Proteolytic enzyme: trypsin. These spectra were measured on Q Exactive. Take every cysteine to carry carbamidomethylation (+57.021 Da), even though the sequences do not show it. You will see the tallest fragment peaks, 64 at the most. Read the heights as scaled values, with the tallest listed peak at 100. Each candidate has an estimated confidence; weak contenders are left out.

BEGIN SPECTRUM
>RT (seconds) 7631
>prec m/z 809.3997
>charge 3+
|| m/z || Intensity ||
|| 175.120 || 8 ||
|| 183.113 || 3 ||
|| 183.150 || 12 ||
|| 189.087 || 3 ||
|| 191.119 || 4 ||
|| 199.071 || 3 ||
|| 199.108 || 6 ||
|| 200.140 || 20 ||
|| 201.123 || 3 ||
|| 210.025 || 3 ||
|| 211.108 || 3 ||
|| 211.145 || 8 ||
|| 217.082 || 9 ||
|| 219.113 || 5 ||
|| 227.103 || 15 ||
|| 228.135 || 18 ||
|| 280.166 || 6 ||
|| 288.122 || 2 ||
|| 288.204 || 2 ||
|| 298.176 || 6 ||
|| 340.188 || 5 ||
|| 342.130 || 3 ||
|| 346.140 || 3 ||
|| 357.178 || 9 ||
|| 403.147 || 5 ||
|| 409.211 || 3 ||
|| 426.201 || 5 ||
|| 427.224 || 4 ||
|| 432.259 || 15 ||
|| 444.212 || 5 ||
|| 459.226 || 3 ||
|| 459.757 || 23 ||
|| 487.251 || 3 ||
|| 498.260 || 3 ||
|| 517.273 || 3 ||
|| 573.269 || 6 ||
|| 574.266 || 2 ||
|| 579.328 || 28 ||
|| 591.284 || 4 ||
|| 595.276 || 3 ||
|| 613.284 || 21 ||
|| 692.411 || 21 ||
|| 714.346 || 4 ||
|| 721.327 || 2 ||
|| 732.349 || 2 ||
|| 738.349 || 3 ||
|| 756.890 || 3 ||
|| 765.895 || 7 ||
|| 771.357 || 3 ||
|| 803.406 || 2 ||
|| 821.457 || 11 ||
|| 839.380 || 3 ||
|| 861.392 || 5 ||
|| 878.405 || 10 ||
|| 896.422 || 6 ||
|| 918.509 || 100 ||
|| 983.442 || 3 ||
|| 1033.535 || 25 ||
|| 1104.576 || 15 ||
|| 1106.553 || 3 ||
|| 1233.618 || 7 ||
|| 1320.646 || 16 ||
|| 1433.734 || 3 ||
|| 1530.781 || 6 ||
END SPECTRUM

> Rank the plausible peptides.
NLESFFGTPLSEADPEIFGSIR
Certainty: 99%

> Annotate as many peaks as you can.
175.120 y1, 183.113 internal-LS-H2O, 183.150 internal-PL-CO, 189.087 internal-ES-CO, 199.071 internal-ES-H2O, 199.108 internal-TP, 200.140 a2, 201.123 internal-LS, 211.108 b2-NH3, 211.145 internal-PL, 217.082 internal-ES, 227.103 internal-PE, 228.135 b2, 280.166 internal-PLS-H2O, 288.122 internal-SEA, 288.204 y2, 298.176 internal-PLS, 340.188 internal-PEI, 342.130 internal-DPE, 357.178 b3, 403.147 internal-SEAD, 426.201 b4-H2O, 427.224 internal-PLSE, 432.259 y4, 444.212 b4, 459.757 y8^2+, 498.260 internal-PLSEA, 517.273 y9^2+, 573.269 b5-H2O, 579.328 y5, 591.284 b5, 613.284 internal-PLSEAD, 692.411 y6, 721.327 b6-NH3, 738.349 b6, 756.890 y14-H2O^2+, 765.895 y14^2+, 803.406 precursor-H2O^3+, 821.457 y7, 878.405 b8-H2O, 896.422 b8, 918.509 y8, 1033.535 y9, 1104.576 y10, 1106.553 b10, 1233.618 y11, 1320.646 y12, 1433.734 y13, 1530.781 y14

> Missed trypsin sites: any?
None.